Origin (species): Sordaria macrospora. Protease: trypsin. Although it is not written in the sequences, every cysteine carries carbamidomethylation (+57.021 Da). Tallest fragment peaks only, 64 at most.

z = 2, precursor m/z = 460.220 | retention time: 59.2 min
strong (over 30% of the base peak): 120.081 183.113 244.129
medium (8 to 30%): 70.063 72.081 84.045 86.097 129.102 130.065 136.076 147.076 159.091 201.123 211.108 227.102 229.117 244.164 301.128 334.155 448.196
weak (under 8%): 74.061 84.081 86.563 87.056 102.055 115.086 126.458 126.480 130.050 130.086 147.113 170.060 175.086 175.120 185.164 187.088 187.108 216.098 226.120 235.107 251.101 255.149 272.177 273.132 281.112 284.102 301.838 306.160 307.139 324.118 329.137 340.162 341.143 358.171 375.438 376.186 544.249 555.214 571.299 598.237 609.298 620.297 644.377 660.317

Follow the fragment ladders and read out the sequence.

The precursor at m/z 460.220, charge 2+, has a neutral mass of 918.425 Da.

y series from the C-terminal end, starting value H2O + H+ (19.018):
y1 147.076: +128.058 = Q
y2 244.129: +97.053 = P
y3 358.171: +114.042 = N
y4 544.249: +186.078 = W
Whole peptide (MH+) minus the last y ion: 375.18 = an unassigned stretch

b ladder (N-terminus first), start = proton (1.007):
b2 229.117: +228.110 = a gap that could be D + L/I, or E + V, or M + P
b3 376.186: +147.069 = F

Result: [gap 228.110]FWNPQ, incomplete where a mass is shown.

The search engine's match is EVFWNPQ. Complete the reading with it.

228.110 Da is EV, whose residues add up to 228.111.
Its calculated mass is 918.424 Da, and the precursor gives 918.425.

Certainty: 0.95
Matched peaks:
mz,ion
244.129,y2+
120.081,imm. F
159.091,imm. W
147.076,y1+
201.123,a2+
72.081,imm. V
229.117,b2+
334.155,internal FW
448.196,internal FWN
227.102,y2-NH3+
84.045,imm. E-H2O
301.128,internal WN
211.108,b2-H2O+
358.171,y3+
130.050,y1-NH3+
306.160,internal FW-CO
102.055,a1+
376.186,b3+
87.056,imm. N
544.249,y4+
341.143,y3-NH3+
340.162,y3-H2O+
226.120,y2-H2O+
273.132,internal WN-CO